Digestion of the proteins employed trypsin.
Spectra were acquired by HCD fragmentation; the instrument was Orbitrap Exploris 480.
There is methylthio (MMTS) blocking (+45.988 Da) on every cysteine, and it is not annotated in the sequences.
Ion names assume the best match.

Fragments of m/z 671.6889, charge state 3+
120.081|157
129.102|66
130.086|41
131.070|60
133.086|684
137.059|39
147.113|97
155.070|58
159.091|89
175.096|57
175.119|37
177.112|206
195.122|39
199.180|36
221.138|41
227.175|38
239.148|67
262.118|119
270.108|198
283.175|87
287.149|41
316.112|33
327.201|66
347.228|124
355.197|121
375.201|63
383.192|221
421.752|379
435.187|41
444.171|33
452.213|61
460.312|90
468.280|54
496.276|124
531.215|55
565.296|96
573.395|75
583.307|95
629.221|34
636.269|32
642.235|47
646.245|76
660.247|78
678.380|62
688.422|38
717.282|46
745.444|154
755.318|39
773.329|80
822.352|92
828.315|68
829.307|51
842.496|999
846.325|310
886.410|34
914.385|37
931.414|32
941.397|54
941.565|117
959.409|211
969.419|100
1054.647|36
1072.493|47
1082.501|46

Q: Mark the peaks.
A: y1 +K (147.113), y3 +SI (347.228), y4 +I (460.312), y5 +I (573.395), y6 +D (688.422), y7 +G (745.444), y8 +P (842.496), y8 2+ (421.752), y9 +V (941.565), y10 +L (1054.647), b4 (531.215), b5 +D (646.245), b6 +A (717.282), b7 +E (846.325), b8 +I (959.409), b9 +L (1072.493), y1-H2O (129.102), y1-NH3 (130.086), b5-NH3 (629.221), b7-H2O (828.315), b8-H2O (941.397), a8 (931.414), internal-IL-CO (199.180), internal-IL (227.175), internal-PGD (270.108), internal-DAE (316.112), internal-PGDI (383.192), internal-EQDA (444.171), internal-PGDII (496.276), internal-PGDIIS (583.307), Imm-W (159.091)

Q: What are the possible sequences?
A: WSEQDAEILVPGDIISIK
Estimated confidence: 99%
Lower-ranked matches: n/a

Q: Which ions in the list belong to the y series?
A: y1, y3, y4, y5, y6, y7, y8, y9 and y10.

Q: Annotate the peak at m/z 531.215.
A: m/z 531.215 is due to b4, that is, the first 4 residues (WSEQ), charge 1+.

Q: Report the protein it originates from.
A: Plasma membrane ATPase (Mp_3g12390, A0AAF6B024), residues 144 to 161 (not unique: other genes encoding it, 1).